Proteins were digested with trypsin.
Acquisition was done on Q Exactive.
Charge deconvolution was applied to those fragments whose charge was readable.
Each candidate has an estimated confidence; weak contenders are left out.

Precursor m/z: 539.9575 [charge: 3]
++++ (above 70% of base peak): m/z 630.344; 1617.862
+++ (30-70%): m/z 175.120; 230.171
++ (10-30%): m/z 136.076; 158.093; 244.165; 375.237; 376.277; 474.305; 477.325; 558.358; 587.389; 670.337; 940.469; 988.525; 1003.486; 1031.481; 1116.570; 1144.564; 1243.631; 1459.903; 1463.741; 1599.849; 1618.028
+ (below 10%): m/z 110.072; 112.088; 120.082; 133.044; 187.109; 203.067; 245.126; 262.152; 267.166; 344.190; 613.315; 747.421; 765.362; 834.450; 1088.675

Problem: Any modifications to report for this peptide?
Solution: Yes, list a TMT 6/10/11-plex tag on the N-terminus and carbamidomethylation on C7.

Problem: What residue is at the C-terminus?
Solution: R (arginine).

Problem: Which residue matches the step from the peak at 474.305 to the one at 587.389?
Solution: Subtraction gives 113.084, which matches the residue mass of leucine or isoleucine (L/I) (113.084).

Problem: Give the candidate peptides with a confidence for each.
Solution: [+229.1629]-REDGPSC[+57.0215]LVLSR [0.99]

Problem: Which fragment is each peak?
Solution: y1 175.120; y2 262.152; y3 375.237; y4 474.305; y5 587.389; y6 747.421; y7 834.450; y9 988.525; b3 630.344; b4(2+) 344.190; b7 1031.481; b8 1144.564; b9 1243.631; y1-17 158.093; y2-17 245.126; b3-17 613.315; b4-17 670.337; a7 1003.486; a8 1116.570; p 1617.862; imm(R-17) 112.088; imm(C(cam)) 133.044; intact tag 230.171

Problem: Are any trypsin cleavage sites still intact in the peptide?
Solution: 1 left uncut: after R1.

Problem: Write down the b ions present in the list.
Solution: b3, b4, b7, b8 and b9.